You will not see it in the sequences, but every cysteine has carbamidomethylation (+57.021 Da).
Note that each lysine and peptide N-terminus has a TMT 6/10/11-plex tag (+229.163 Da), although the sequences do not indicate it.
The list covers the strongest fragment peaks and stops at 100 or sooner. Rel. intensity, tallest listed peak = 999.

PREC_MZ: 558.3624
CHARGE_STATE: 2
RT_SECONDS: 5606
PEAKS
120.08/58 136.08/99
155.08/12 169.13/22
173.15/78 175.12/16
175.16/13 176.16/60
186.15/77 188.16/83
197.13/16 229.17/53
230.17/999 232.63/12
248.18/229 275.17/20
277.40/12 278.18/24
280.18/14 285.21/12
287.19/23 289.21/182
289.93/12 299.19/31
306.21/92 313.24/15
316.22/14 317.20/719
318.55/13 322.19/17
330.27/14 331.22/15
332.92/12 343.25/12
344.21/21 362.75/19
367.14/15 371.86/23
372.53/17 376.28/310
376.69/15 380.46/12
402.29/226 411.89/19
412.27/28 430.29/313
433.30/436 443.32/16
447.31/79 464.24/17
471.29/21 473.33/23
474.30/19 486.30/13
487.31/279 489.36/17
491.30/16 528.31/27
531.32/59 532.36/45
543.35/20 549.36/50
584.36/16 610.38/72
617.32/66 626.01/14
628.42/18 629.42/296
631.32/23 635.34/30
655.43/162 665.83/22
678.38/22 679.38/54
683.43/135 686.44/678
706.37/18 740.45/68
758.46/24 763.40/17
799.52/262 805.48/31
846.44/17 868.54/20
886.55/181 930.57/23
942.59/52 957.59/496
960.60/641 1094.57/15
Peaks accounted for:
376.28  y1+ +K
433.30  y2+ +G
532.36  y3+ +V
629.42  y4+ +P
686.44  y5+ +G
799.52  y6+ +I
317.20  b1+ +S
430.29  b2+ +I
487.31  b3+ +G
584.36  b4+ +P
683.43  b5+ +V
740.45  b6+ +G
412.27  b2-H2O+
289.21  a1+
402.29  a2+
655.43  a5+
549.36  precursor-H2O++
155.08  int(GP)
169.13  int(PV-CO)
197.13  int(PV)
230.17  whole tag
Putative peptide: SIGPVGK (99%)
Modifications: only the fixed ones
Formula: C45[13C]8H92N10[15N]2O13
Share of listed intensity explained: 60%
Bond coverage: 6 of 6
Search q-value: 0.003
Measured neutral mass: 1114.710 Da
Order not shown by the fragments: none

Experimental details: Taxon: Homo sapiens. Recorded for this sample: material: lung tissue; clinical group: never-smoker lung adenocarcinoma without EGFR or ALK alteration; extract: tryptic peptides, high-pH reversed-phase fraction, global proteome; fraction: 12. Proteolysis: trypsin. The mass spectrometer used was Q Exactive, with HCD as the fragmentation method.